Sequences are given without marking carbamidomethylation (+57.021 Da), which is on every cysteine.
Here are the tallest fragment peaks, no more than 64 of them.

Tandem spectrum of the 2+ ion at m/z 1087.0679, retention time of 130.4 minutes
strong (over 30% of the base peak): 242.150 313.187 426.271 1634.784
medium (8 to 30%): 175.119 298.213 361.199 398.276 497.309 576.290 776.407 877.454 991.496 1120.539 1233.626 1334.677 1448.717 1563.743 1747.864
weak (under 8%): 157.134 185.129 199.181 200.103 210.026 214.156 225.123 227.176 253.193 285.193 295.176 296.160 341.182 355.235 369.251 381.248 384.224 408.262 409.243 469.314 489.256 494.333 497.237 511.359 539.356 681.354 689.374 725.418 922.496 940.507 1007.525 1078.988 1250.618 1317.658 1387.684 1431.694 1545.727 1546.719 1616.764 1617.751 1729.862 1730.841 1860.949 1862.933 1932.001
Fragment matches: 157.134: int AI-CO, 175.119: y1, 185.129: int AI, 199.181: int II-CO, 200.103: int QA, 214.156: a2, 225.123: b2-NH3, 227.176: int II, 242.150: b2, 285.193: a3, 295.176: b3-H2O, 296.160: b3-NH3, 298.213: int AII, 313.187: b3, 361.199: y2, 369.251: int AIIA, 398.276: a4, 408.262: b4-H2O, 409.243: b4-NH3, 426.271: b4, 489.256: y3, 511.359: a5, 539.356: b5, 576.290: y4, 689.374: y5, 725.418: b7, 776.407: y6, 877.454: y7, 922.496: b9-H2O, 940.507: b9, 991.496: y8, 1120.539: y9, 1233.626: y10, 1334.677: y11, 1431.694: y12-NH3, 1448.717: y12, 1545.727: y13-H2O, 1546.719: y13-NH3, 1563.743: y13, 1616.764: y14-H2O, 1617.751: y14-NH3, 1634.784: y14, 1729.862: y15-H2O, 1730.841: y15-NH3, 1747.864: y15, 1860.949: y16, 1932.001: y17
Candidate: IQAIIADNTIENTSLSQWR, 99%
Formula: C94H153N27O32
Monoisotopic mass: 2172.1175 Da
Explained intensity: 91%
Backbone bonds with an ion: 17 of 18
From protein: Uncharacterized protein (LtaPh_3634500, A0A640KUI5)
Protein's organism: Leishmania tarentolae
Residues the ladder does not order: I1-Q2

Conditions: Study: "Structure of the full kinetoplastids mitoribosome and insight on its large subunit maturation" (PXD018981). Organisms in this study: Leishmania tarentolae and Trypanosoma cruzi cruzi. The digesting enzyme was trypsin. Instrument = Q Exactive.